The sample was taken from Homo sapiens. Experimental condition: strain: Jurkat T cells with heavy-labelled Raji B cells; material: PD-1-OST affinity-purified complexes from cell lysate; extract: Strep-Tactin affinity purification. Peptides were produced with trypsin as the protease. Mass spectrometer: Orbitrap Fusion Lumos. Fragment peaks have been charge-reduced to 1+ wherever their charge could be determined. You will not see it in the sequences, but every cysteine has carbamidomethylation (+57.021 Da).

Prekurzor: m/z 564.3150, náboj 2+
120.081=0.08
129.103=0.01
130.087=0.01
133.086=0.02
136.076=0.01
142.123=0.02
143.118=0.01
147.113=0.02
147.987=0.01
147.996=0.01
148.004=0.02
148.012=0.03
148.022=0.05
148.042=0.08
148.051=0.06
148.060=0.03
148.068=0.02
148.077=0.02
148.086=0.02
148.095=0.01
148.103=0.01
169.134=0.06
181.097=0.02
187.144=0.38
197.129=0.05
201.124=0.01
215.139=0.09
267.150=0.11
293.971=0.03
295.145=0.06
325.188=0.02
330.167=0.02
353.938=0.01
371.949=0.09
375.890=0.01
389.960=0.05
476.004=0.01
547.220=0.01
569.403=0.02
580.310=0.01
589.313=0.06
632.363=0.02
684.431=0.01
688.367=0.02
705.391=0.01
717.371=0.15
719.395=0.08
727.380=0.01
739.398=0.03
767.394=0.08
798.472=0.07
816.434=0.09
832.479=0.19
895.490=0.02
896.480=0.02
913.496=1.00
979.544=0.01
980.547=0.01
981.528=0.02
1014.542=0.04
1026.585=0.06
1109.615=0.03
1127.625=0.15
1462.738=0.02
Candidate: LTPVQWFAR(+10.01)
Conf.: 99%
Modified residues: a heavy SILAC label on R9
Monoisotopic mass: 1126.6163 Da
Mass error: -0.7 ppm
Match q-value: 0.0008
Protein match: Sphingosine 1-phosphate receptor 2 (S1PR2, O95136)
Taxon: Homo sapiens
Neutral mass: 1126.615 Da
Order not shown by the fragments: W6-R9
Identified fragments:
120.08	imm F
187.14	a2+
197.13	b2-H2O+
215.14	b2+
325.19	int. PVQ
589.31	y4+
717.37	y5+
816.43	y6+
913.50	y7+
1014.54	y8+
1127.63	precursor+